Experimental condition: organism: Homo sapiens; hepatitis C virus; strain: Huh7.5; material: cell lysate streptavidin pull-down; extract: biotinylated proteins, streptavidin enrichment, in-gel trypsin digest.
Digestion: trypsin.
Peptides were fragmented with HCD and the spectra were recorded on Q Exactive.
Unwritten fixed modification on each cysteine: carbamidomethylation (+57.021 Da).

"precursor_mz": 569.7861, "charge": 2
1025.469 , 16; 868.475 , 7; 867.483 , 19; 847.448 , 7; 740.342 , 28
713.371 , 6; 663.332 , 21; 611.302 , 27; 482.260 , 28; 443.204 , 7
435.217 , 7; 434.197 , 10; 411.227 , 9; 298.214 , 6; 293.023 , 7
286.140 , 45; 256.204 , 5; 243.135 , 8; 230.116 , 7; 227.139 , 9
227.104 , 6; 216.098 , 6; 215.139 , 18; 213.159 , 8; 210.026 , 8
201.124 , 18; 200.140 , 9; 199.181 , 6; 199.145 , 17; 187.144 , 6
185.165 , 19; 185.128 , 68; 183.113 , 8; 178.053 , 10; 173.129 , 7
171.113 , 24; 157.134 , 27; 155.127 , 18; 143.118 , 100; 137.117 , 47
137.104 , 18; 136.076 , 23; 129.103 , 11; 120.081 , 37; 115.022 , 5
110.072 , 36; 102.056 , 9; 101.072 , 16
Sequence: LGDLEEAPER[Label:13C(6)15N(4)]
Confidence: 0.99
Modifications: a heavy SILAC label on R10; Precursor mass error: +3.1 ppm; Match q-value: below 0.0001; Observed mass: 1137.558 Da
Ions assigned: 143.118 a2 | 185.128 y1 | 286.140 b3 | 740.342 y6 | 482.260 y4 | 611.302 y5 | 171.113 b2 | 1025.469 y9 | 102.056 immonium E | 411.227 y3